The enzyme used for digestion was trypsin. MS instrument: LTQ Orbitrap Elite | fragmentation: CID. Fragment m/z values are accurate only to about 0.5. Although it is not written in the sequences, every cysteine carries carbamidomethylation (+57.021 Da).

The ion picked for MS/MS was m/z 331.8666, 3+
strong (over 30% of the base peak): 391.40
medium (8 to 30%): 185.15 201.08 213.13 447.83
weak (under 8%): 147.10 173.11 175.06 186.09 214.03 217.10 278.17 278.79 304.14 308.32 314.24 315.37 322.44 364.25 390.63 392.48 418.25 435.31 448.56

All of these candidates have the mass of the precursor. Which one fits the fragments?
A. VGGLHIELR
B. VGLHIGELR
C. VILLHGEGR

VILLHGEGR, option C. Matched b and y ions: 4 for A, 2 for B and 6 for C.

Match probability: 0.95
Ions assigned: a_2 185.15 | y_4-NH3++ or y_4-H2O++ 201.08 | b_2 213.13 | y_5++ 278.17 | y_7++ 391.40 | y_4 418.25 | y_8++ 447.83